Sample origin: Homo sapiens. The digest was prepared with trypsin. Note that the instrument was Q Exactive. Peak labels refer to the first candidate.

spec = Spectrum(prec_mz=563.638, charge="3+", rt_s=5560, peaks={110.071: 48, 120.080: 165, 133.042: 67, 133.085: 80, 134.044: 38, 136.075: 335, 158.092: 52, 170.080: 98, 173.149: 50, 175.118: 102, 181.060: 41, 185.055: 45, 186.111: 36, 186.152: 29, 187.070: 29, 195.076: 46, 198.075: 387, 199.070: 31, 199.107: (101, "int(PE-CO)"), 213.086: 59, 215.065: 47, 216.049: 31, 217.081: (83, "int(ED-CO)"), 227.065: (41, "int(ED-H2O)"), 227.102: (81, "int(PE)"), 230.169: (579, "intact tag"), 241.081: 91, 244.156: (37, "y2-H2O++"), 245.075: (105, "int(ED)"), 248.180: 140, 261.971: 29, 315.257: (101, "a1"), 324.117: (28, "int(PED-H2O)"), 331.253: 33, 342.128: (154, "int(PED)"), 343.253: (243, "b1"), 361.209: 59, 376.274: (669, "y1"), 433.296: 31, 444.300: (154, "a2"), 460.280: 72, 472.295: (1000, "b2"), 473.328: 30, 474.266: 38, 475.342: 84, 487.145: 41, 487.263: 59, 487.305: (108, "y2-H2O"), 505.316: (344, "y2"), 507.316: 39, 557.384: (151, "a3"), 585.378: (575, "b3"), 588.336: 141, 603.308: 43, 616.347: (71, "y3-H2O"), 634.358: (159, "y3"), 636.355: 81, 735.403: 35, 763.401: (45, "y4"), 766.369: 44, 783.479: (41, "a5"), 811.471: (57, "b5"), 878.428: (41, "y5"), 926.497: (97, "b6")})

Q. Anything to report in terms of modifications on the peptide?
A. Yes. Reportable: a TMT 6/10/11-plex tag on the N-terminus and a TMT 6/10/11-plex tag on K10.

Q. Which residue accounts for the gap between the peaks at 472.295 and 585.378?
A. The gap amounts to 113.083; the matching residue is leucine or isoleucine (L/I) at residue mass 113.084.

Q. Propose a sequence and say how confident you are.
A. [TMT6plex]-LELPEDEEEK[TMT6plex] [99%]

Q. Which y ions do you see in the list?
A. y1, y2, y3, y4 and y5.

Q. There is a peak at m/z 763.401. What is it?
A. Ion: y4. m/z: 763.401. Corresponds to the last 4 residues (EEEK), charge 1+.

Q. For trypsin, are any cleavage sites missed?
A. No missed sites.

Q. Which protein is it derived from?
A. Putative heat shock protein HSP 90-alpha A4 (HSP90AA4P, Q58FG1), residues 257 to 266; number of other genes with the same peptide: 5.